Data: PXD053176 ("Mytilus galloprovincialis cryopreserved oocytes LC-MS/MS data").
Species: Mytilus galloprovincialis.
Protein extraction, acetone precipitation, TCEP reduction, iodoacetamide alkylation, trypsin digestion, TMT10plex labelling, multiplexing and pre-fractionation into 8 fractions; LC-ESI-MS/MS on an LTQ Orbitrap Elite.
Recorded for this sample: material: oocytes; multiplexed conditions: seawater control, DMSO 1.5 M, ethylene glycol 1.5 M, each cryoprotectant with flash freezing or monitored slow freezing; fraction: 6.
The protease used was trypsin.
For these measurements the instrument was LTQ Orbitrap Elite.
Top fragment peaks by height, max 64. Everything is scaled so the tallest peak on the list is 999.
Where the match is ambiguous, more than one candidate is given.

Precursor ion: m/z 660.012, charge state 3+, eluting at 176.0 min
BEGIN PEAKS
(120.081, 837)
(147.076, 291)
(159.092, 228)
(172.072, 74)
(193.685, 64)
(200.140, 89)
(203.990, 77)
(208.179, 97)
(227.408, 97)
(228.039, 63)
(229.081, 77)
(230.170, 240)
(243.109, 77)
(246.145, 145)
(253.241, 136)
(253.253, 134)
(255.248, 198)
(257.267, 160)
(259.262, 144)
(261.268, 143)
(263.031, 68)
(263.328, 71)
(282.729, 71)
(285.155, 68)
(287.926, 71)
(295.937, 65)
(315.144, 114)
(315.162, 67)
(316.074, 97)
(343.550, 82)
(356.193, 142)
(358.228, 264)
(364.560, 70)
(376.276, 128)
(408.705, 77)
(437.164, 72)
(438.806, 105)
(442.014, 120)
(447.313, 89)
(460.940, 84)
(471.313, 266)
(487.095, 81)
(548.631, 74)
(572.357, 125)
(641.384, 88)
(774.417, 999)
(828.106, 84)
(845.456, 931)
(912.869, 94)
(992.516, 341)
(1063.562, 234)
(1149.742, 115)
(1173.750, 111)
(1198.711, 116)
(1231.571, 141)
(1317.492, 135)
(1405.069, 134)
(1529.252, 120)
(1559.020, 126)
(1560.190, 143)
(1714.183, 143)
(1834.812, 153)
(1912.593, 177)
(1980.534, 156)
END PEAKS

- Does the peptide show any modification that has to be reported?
  Yes - a TMT 6/10/11-plex tag on the N-terminus.

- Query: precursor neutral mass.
  Mass (neutral) 1977.014 Da, computed as (m/z − 1.00728) × 3.

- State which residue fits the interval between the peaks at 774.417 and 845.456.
  Observed difference: 71.039. Matching residue: alanine (A). Residue mass: 71.037.

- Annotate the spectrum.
  147.076 -> y1 +Q | 246.145 -> y2 +V | 358.228 -> b1 +(tmt)-Q | 471.313 -> b2 +I | 572.357 -> b3 +T | 774.417 -> b5 +SD | 845.456 -> b6 +A | 992.516 -> b7 +F | 1063.562 -> b8 +A | 356.193 -> y3-H2O | 641.384 -> b4-H2O | 172.072 -> int GN | 243.109 -> int GNA | 285.155 -> int LGN | 315.144 -> int WQ | 120.081 -> F immonium | 159.092 -> W immonium | 230.170 -> tag ion

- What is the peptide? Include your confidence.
  (tmt)-QITSDAFALGNAWQVQ, near certain, 99%

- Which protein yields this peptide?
  VWFD domain-containing protein (MGAL_10B092382A, A0A8B6HNF8), residues 2739 to 2754 (shared; other genes: 2).

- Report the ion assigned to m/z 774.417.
  The peak at m/z 774.417 is assigned to b5, which represents the first 5 residues (QITSD), charge 1+.